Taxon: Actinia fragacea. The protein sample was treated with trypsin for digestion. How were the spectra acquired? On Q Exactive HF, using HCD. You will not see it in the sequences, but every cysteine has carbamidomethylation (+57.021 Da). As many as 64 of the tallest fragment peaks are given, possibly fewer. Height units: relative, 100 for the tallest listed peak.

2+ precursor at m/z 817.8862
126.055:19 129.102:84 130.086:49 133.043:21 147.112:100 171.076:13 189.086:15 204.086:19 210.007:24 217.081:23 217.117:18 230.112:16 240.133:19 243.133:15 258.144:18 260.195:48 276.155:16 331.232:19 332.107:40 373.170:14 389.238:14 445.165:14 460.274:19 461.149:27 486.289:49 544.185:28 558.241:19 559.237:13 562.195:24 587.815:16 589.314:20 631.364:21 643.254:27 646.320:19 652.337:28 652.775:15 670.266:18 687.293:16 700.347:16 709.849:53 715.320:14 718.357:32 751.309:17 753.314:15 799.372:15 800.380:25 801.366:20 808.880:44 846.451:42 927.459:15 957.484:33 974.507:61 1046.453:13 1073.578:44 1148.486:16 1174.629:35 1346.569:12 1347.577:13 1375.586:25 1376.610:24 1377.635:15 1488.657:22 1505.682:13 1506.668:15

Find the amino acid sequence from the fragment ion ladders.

The precursor's neutral mass is 1633.758 Da, given m/z 817.8862 and charge 2+.

y series (read from the C-terminus; start 19.018, water plus a proton):
y1 147.112: +128.094 = K
y2 260.195: +113.083 = L/I
y3 331.232: +71.037 = A
y4 460.274: +129.042 = E
y5 589.314: +129.040 = E
y6 718.357: +129.043 = E
y7 846.451: +128.094 = K
y8 974.507: +128.056 = Q
y9 1073.578: +99.071 = V
y10 1174.629: +101.051 = T
Going from the last y ion to the whole peptide (MH+): 460.14 = a stretch of undetermined residues

From the N-terminus, the b series, with one proton (1.007) as its origin:
b2 217.081: +216.074 = a gap consistent with D + T, or E + S
b3 332.107: +115.026 = D
b4 461.149: +129.042 = E
b5 562.195: +101.046 = T
b 1046.453: +484.258 = a stretch of undetermined residues
b 1375.586: +329.133 = a stretch of undetermined residues
b 1488.657: +113.071 = L/I
What is left from the last b ion to MH+ less water: 128.10 = K

Partial sequence: [216.074]DETVQKEEEALK. L is written for L/I.

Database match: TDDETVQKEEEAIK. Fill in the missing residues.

Gap 216.074 -> TD (216.075)
Calculated mass 1633.768 Da; observed 1633.758 Da.

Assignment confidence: confident
Assigned peaks:
147.112	y1 +K
260.195	y2 +I
331.232	y3 +A
460.274	y4 +E
589.314	y5 +E
718.357	y6 +E
846.451	y7 +K
974.507	y8 +Q
1073.578	y9 +V
1174.629	y10 +T
587.815	y10++
652.337	y11++ +E
709.849	y12++ +D
217.081	b2 +TD
332.107	b3 +D
461.149	b4 +E
562.195	b5 +T
1046.453	b9
652.775	b11++ +EE
1375.586	b12 +A
1488.657	b13 +I
129.102	y1-H2O
130.086	y1-NH3
700.347	y6-H2O
957.484	y8-NH3
544.185	b5-H2O
643.254	b6-H2O
189.086	a2
1347.577	a12
808.880	precursor-H2O++
240.133	internal KE-H2O
258.144	internal KE